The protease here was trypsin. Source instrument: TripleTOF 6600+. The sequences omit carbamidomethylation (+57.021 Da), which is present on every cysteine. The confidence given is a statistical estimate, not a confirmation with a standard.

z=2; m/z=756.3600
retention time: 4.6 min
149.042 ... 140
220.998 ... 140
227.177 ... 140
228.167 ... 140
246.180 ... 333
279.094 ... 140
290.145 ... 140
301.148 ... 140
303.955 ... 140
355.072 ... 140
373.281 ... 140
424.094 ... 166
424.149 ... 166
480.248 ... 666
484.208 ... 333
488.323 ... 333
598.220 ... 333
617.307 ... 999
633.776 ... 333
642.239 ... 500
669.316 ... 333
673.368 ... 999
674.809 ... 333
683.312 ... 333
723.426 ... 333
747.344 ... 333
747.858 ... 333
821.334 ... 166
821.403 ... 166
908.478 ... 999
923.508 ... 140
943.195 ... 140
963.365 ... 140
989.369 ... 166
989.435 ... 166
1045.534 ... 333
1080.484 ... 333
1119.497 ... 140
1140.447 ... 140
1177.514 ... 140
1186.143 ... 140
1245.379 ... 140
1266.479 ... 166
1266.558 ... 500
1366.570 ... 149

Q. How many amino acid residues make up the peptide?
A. The peptide has 13 residues.

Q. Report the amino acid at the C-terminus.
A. K (lysine).

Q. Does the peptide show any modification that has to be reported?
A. No, there is none to report.

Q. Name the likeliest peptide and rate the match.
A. YDSTHGQYKGEVK [secure, 99%]

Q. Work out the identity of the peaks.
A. 228.17 [y2-H2O+], 246.18 [y2+], 279.09 [b2+], 617.31 [y11++], 633.78 [b11++], 683.31 [b12++], 747.34 [precursor-H2O++], 747.86 [precursor-NH3++], 908.48 [y8+], 1045.53 [y9+], 1080.48 [b9+], 1119.50 [b10-H2O+], 1266.56 [b11+]

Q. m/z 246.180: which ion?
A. The peak at m/z 246.180 is assigned to y2+, which represents the last 2 residues (VK), charge 1+.

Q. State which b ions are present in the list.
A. b2, b9, b11 and b12.